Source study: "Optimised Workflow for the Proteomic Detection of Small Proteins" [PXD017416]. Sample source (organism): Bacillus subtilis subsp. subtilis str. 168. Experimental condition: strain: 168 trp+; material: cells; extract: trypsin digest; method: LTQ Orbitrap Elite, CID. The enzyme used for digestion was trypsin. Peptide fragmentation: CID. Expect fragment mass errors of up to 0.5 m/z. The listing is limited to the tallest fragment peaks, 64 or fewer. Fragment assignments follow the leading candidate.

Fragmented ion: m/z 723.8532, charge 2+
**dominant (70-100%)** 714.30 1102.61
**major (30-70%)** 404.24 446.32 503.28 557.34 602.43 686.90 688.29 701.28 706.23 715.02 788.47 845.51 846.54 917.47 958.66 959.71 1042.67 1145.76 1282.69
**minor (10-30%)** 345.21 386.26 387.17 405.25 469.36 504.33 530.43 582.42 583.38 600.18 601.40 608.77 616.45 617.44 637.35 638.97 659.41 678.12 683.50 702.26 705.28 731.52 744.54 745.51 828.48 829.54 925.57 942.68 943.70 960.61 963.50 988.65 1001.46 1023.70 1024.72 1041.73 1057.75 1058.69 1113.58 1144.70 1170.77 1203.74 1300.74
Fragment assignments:
446.32	y3
602.43	y5
731.52	y6
788.47	y7
917.47	y8
988.65	y9
1102.61	y10
1203.74	y11
345.21	b2
530.43	b4
659.41	b5
845.51	b7
1001.46	b9
1300.74	b11
715.02	precursor-H2O++
Candidate sequences: {"[+57.0215]-WTNAEGEGVWIK": "very likely"}
Mods: carbamidomethylation on the N-terminus
Precursor mass error: -1.4 ppm
Explained intensity: 30%
Cleavages seen: 9 of 11
Source protein: Vegetative catalase (katA, P26901)
Taxon: Bacillus subtilis
Observed mass: 1445.692 Da